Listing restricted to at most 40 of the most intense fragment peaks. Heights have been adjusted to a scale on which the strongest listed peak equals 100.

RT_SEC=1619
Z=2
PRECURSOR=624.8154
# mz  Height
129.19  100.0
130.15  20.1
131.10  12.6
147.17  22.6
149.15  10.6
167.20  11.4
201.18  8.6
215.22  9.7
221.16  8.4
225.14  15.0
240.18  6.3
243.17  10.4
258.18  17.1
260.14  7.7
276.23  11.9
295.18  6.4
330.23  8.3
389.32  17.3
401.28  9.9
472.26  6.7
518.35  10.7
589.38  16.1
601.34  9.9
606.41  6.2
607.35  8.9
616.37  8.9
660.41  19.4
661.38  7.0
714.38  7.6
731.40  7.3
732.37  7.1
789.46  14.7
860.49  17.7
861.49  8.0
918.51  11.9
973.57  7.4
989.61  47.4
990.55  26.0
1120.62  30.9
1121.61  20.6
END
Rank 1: KMAEEAAELEK
Chance of being right: 99%
Error: +7.6 ppm | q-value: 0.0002 | Taxon: Trypanosoma brucei | Neutral mass: 1247.616 Da | Order not shown by the fragments: E5-A7
Ions assigned:
- y1-H2O, 129.19
- y1, 147.17
- b2-NH3, 243.17
- y2-H2O, 258.18
- b2, 260.14
- y2, 276.23
- y3, 389.32
- y4, 518.35
- y5 or b5, 589.38
- y6 or b6, 660.41
- b7-NH3, 714.38
- b7, 731.40
- y7, 789.46
- b8, 860.49
- b8 M+1, 861.49
- y8, 918.51
- b9, 973.57
- y9, 989.61
- y9 M+1, 990.55
- y10, 1120.62
- y10 M+1, 1121.61

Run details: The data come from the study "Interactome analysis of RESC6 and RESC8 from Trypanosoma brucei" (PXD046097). Sampled organism(s): Trypanosoma brucei. Conditions of this sample: strain: procyclic form 29-13; material: mitochondrial extract; extract: streptavidin pulldown of biotinylated proteins; genotype: RESC8-TurboID, RESC14 RNAi. Proteins were digested with trypsin. Instrument = Orbitrap Fusion Lumos; fragmentation = HCD. Fragment masses are of low resolution, good to about 0.5 m/z.